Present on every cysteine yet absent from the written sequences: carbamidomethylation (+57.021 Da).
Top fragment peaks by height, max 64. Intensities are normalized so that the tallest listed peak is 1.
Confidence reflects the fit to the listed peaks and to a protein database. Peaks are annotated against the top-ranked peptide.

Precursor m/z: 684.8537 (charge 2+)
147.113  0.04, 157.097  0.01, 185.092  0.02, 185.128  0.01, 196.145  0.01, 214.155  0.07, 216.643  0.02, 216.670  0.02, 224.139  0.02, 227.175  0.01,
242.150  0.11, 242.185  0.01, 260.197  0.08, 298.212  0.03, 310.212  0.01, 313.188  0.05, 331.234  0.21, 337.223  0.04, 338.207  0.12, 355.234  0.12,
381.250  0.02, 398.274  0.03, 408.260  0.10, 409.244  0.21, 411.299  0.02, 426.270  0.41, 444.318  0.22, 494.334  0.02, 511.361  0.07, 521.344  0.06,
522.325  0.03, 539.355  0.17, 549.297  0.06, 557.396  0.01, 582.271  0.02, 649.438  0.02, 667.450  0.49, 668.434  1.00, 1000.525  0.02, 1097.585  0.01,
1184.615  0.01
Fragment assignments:
y(1) +K 147.113
y(9) 1000.525
y(10) +P 1097.585
y(10)^2+ 549.297
y(11) +S 1184.615
b(2) +SP 185.092
a(2) 157.097
Rank 1: SPSPPQLTEDVAK
Estimated confidence: 0.90
Formula: C59H97N15O22
Monoisotopic mass: 1367.6933 Da
Error: -0.3 ppm
Explained intensity: 4%
Bonds covered: 4 of 12

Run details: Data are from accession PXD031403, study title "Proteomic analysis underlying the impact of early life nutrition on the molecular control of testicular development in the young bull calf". The sample was obtained from Bos taurus. The sample: material: testes parenchyma. The sample was digested using trypsin. Instrument: Q Exactive (fragmentation by HCD).